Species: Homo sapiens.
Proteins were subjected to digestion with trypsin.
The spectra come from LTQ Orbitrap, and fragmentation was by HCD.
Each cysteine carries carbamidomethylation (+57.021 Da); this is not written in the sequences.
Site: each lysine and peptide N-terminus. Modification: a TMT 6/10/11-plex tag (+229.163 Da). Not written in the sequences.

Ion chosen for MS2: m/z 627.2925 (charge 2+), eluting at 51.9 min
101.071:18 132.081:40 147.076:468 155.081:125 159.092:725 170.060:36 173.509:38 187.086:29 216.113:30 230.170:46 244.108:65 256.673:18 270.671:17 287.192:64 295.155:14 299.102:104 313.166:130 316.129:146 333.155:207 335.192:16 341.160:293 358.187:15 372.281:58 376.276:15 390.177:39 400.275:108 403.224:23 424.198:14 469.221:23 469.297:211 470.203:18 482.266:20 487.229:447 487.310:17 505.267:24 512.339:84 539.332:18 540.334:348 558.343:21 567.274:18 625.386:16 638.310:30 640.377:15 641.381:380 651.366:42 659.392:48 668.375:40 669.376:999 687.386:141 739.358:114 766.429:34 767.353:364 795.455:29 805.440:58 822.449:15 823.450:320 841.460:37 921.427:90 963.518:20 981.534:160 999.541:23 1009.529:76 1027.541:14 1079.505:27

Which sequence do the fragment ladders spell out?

Taking the precursor at m/z 627.2925 with its charge of 2+, we get a neutral mass of 1252.570 Da.

y series, C-terminal residue first, counted from water plus a proton (19.018):
y1 147.076: +128.058 = Q
y2 333.155: +186.079 = W
y3 390.177: +57.022 = G
y4 487.229: +97.052 = P
Last y ion to MH+: 766.35 = a stretch of undetermined residues

Stepping through the b ions from the N-terminus, beginning from a proton (1.007):
b1 287.192: +286.185 = G with the terminal +229.16
b2 400.275: +113.083 = L/I
b3 567.274: +166.999 = S(+79.97)
b4 638.310: +71.036 = A
b5 767.353: +129.043 = E
b7 921.427: +154.074 = a gap, perhaps G + P
From the last b ion to the whole peptide (MH+ - H2O): 314.14 = a gap, perhaps Q + W

It matches GLS[+79.9663]AEPGWQ, which is 1252.569 Da by calculation. The masses do not tell L from I, so that choice is not read from the ladders.

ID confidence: 99%
Peak annotations: 101.071 (Q immonium) | 147.076 (y(1)) | 155.081 (int PG) | 159.092 (W immonium) | 216.113 (int GW-CO) | 230.170 (tag ion) | 244.108 (int GW) | 287.192 (b(1)) | 316.129 (y(2)-NH3) | 333.155 (y(2)) | 341.160 (int PGW) | 372.281 (a(2)) | 390.177 (y(3)) | 400.275 (b(2)) | 469.221 (y(4)-H2O) | 469.297 (b(3)-H3PO4) | 470.203 (y(4)-NH3) | 487.229 (y(4)) | 540.334 (b(4)-H3PO4) | 567.274 (b(3)) | 638.310 (b(4)) | 669.376 (b(5)-H3PO4) | 739.358 (a(5)) | 766.429 (b(6)-H3PO4) | 767.353 (b(5)) | 823.450 (b(7)-H3PO4) | 921.427 (b(7)) | 1009.529 (b(8)-H3PO4)